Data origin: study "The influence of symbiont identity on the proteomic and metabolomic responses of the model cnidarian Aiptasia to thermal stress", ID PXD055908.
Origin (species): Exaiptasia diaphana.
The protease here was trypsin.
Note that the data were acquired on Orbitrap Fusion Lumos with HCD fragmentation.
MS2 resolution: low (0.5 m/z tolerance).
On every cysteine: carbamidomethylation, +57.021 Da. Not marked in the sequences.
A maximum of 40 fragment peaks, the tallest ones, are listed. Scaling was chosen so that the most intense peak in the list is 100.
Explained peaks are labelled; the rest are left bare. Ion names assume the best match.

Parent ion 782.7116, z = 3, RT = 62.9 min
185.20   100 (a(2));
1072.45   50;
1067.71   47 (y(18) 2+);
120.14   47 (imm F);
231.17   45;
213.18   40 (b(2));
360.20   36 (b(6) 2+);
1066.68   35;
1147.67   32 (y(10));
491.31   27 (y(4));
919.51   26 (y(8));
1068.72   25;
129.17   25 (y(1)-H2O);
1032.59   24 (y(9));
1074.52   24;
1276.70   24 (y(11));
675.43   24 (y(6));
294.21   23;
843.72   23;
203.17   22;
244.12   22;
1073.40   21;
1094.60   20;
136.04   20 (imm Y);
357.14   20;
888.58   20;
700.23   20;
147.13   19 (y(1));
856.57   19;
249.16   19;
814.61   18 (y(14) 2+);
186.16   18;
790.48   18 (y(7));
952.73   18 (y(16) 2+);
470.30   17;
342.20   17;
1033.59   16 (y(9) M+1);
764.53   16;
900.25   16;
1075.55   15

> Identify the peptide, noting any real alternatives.
VITEEFTSYEDIEDALSKEK
Estimated confidence: very high, 99%

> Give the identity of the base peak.
The annotation at m/z 185.20 is a(2), which stands for the first 2 residues (VI), charge 1+, minus CO.

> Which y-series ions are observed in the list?
y1, y4, y6, y7, y8, y9, y10, y11, y14, y16 and y18.

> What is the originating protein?
Gelsolin-like domain-containing protein (A0A913XRM5), residues 255 to 274.